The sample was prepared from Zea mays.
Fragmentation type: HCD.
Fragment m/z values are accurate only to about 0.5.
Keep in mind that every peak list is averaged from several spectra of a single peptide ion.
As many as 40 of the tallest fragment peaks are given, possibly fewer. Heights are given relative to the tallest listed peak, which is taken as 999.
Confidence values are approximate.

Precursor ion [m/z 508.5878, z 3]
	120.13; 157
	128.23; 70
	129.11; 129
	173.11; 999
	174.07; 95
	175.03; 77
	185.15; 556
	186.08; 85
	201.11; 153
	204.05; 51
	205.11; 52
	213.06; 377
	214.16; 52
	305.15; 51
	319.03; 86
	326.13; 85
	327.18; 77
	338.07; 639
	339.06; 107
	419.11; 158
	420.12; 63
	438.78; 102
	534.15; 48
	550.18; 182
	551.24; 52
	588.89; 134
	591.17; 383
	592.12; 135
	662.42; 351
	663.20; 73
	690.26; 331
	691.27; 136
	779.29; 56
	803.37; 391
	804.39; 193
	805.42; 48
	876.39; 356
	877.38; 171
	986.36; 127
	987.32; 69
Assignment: TVFGNEPTKPDYR
ID confidence: secure, 99%
Also possible: none
PTMs: none; Theoretical neutral mass: 1522.7416 Da; Explained intensity: 44%; Bonds covered: 6 of 12
Peak labels: 338.07 -> y2 | 550.18 -> y4 | 779.29 -> y6 | 876.39 -> y7 | 438.78 -> y7 2+ | 588.89 -> y10 2+ | 662.42 -> y11 2+ | 201.11 -> b2 | 173.11 -> a2 | 120.13 -> imm F | 877.38 -> y7 M+1